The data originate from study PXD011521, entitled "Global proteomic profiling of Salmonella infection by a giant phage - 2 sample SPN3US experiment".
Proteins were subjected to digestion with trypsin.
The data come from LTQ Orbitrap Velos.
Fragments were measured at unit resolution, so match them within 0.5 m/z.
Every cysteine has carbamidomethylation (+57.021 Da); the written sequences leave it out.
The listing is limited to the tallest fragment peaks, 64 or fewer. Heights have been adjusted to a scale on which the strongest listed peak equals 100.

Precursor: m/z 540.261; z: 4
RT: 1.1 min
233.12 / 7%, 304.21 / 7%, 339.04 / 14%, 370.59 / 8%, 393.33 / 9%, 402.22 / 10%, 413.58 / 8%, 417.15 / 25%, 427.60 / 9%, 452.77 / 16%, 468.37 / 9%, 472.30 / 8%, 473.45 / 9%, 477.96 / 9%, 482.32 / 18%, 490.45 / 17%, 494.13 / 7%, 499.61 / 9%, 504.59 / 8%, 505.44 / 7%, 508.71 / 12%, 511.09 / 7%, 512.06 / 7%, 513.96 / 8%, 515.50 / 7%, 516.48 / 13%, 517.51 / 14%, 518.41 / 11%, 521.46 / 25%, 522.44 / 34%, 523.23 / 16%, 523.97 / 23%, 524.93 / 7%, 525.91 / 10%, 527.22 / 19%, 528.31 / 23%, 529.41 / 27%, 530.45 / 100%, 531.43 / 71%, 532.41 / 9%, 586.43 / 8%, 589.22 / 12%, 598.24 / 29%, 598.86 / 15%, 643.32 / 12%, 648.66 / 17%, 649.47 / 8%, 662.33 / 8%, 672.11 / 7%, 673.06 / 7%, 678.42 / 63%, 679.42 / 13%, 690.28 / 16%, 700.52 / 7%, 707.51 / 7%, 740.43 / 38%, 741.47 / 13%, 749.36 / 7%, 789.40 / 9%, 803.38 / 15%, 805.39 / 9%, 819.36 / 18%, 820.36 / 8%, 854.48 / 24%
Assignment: DVTTGDTLCDPENPIILER (prob. 0.99)
PTMs: only the fixed ones; Formula: C90H148N24O35S; Explained intensity: 38%; Bonds covered: 9 of 18; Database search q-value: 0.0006; Observed mass: 2157.015 Da; Order taken from the database: D1-D6, D10-E12, E18-R19
Explained peaks: y2 +ER 304.21, y4 +IL 530.45, y5 +I 643.32, y6 +P 740.43, y7 +N 854.48, y10^2+ +DPE 598.24, y11^2+ +C 678.42, b6 589.22, b7 +T 690.28, b8 +L 803.38, b9^2+ +C 482.32, b14-H2O^2+ 749.36, a7 662.33, b4 or y3 417.15, y6 isotope 741.47